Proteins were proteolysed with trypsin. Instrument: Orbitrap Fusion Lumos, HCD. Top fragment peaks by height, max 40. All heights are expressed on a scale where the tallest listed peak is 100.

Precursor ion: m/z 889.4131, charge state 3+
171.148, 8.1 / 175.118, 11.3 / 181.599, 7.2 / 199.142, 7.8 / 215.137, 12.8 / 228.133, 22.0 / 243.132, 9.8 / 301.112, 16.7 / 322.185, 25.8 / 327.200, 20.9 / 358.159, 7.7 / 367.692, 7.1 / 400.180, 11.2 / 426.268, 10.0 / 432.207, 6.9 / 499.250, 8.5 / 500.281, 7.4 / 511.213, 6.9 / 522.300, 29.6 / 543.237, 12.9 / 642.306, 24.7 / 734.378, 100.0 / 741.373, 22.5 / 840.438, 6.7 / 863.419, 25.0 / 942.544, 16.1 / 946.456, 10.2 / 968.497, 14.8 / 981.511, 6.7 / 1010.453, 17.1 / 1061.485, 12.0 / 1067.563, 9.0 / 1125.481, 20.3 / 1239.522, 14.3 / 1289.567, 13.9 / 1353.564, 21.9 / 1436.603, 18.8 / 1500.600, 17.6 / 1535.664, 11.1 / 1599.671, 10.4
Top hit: LEDGQVVVQVVM(ox)NNDM(ox)EPDSIFR
How sure: 99%
Chemical formula: C112H180N30O41S2; Bond coverage: 18 of 22; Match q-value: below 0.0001; Observed mass: 2665.217 Da; Stretches of unproven order: L1-E2, G4-Q5, P18-D19, S20-I21
Ion assignments:
171.148, 8.1 <VV-28 internal> / 175.118, 11.3 <y1> / 181.599, 7.2 <?> / 199.142, 7.8 <VV internal> / 215.137, 12.8 <a2> / 228.133, 22.0 <QV internal> / 243.132, 9.8 <b2> / 301.112, 16.7 <DGQ internal> / 322.185, 25.8 <y2> / 327.200, 20.9 <QVV internal> / 358.159, 7.7 <b3> / 367.692, 7.1 <y6^2> / 400.180, 11.2 <DGQV internal> / 426.268, 10.0 <QVVV internal> / 432.207, 6.9 <?> / 499.250, 8.5 <?> / 500.281, 7.4 <?> / 511.213, 6.9 <?> / 522.300, 29.6 <y4> / 543.237, 12.9 <b5> / 642.306, 24.7 <b6> / 734.378, 100.0 <y6> / 741.373, 22.5 <b7> / 840.438, 6.7 <b8> / 863.419, 25.0 <y7> / 942.544, 16.1 <?> / 946.456, 10.2 <y8-64> / 968.497, 14.8 <b9> / 981.511, 6.7 <?> / 1010.453, 17.1 <y8> / 1061.485, 12.0 <y9-64> / 1067.563, 9.0 <b10> / 1125.481, 20.3 <y9> / 1239.522, 14.3 <y10> / 1289.567, 13.9 <y11-64> / 1353.564, 21.9 <y11> / 1436.603, 18.8 <y12-64> / 1500.600, 17.6 <y12> / 1535.664, 11.1 <y13-64> / 1599.671, 10.4 <y13>